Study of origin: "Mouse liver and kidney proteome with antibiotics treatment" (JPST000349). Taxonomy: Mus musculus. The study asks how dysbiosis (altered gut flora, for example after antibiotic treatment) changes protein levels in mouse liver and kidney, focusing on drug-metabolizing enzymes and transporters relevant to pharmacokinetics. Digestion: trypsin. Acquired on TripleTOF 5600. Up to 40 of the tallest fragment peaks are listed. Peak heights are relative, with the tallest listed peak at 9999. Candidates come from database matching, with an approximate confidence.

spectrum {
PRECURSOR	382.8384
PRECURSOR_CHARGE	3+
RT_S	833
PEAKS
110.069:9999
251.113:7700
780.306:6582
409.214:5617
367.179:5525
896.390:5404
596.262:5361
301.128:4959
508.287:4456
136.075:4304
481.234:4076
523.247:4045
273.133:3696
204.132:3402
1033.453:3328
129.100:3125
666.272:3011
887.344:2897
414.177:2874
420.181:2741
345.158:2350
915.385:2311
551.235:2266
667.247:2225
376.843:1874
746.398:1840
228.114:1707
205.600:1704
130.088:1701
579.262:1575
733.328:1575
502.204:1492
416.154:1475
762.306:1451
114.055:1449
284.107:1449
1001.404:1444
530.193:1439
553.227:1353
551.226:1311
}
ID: [Acetyl]-AHYHDNYGK, probability 99%
Precursor mass error: +3.8 ppm | Explained intensity: 61% | Bond coverage: 7 of 8 | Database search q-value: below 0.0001 | Source protein: Uricase (Uox, P25688) | Protein positions: 2-10 | Organism: Mus musculus | Stretches of unproven order: G8-K9
Peak assignments:
m/z 204.132: y2 +GK
m/z 481.234: y4 +NY
m/z 596.262: y5 +D
m/z 733.328: y6 +H
m/z 896.390: y7 +Y
m/z 1033.453: y8 +H
m/z 114.055: b1 +[Acetyl]-A
m/z 251.113: b2 +H
m/z 414.177: b3 +Y
m/z 551.235: b4 +H
m/z 666.272: b5 +D
m/z 780.306: b6 +N
m/z 129.100: y1-H2O
m/z 130.088: y1-NH3
m/z 762.306: b6-H2O
m/z 273.133: internal HY-CO
m/z 301.128: internal HY
m/z 416.154: internal YHD
m/z 110.069: immonium H
m/z 136.075: immonium Y